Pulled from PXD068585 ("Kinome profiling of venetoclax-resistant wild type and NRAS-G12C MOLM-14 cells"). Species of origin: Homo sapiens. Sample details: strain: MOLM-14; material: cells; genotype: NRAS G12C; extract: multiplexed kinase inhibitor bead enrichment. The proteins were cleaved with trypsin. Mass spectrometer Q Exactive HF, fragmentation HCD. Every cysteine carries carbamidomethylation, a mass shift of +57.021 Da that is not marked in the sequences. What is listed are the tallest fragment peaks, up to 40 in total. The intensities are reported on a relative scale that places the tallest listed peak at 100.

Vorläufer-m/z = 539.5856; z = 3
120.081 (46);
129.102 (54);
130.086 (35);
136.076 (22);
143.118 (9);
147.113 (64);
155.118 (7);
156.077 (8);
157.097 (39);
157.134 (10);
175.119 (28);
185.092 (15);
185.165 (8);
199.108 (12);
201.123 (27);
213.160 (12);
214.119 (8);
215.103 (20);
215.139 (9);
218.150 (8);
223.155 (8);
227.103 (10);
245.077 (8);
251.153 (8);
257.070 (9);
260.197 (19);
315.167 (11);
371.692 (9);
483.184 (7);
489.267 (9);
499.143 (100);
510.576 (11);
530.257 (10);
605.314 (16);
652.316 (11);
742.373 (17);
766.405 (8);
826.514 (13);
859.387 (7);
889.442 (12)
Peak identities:
- y1, 147.11
- y2, 260.20
- y5, 605.31
- y6, 742.37
- y6 2+, 371.69
- y7, 889.44
- y11 2+, 652.32
- y13 3+, 510.58
- b2, 185.09
- y1-H2O, 129.10
- y1-NH3, 130.09
- a2, 157.10
- HSEE internal, 483.18
- Imm-F, 120.08
Candidates, best first:
  SPEDADLFHSEEIK (near certain)
Modified residues: none | Intensity explained: 48% | Cleavages seen: 8 of 13 | From protein: 5'-AMP-activated protein kinase subunit beta-1 (PRKAB1, Q9Y478) | Protein positions: 40-53 | Taxon: Homo sapiens | Order taken from the database: D4-L7, S10-E12